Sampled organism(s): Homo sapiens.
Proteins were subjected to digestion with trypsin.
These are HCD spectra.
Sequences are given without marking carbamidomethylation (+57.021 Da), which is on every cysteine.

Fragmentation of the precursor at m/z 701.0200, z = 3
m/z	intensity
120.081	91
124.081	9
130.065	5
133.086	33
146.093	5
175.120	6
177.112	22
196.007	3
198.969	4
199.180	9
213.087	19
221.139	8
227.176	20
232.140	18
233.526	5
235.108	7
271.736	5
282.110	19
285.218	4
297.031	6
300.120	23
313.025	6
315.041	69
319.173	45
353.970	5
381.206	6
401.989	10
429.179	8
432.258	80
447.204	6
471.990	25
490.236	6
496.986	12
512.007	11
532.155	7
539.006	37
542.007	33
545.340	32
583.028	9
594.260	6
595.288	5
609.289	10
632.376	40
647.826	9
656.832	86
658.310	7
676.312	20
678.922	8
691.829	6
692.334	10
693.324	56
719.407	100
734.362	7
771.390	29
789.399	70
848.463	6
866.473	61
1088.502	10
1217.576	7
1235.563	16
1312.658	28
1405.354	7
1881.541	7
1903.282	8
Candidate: QTLM[Oxidation]WIPDSFFSSLLSGR
Probability correct: 0.99
PTMs: oxidation on M4 | Elemental formula: C96H145N23O28S | Theoretical neutral mass: 2100.0350 Da | Precursor error: +1.5 ppm | Backbone bonds with an ion: 12 of 17 | From protein: BTB/POZ domain-containing protein KCTD3 (KCTD3, Q9Y597) | Protein positions: 34-51 | Precursor neutral mass: 2100.038 Da
Assigned peaks: 175.120 is y_1+; 232.140 is y_2+; 319.173 is y_3+; 432.258 is y_4+; 545.340 is y_5+; 632.376 is y_6+; 719.407 is y_7+; 866.473 is y_8+; 1312.658 is y_12+; 656.832 is y_12++; 490.236 is b_4+; 676.312 is b_5+; 789.399 is b_6+; 1088.502 is b_9+; 1235.563 is b_10+; 848.463 is y_8-H2O+; 647.826 is y_12-H2O++; 213.087 is b_2-NH3+; 658.310 is b_5-H2O+; 771.390 is b_6-H2O+; 1217.576 is b_10-H2O+; 199.180 is int LL-CO; 227.176 is int LL; 235.108 is int SF; 282.110 is int PDS-H2O; 300.120 is int PDS; 447.204 is int LM[Oxidation]W; 594.260 is int PDSFF; 120.081 is imm(F)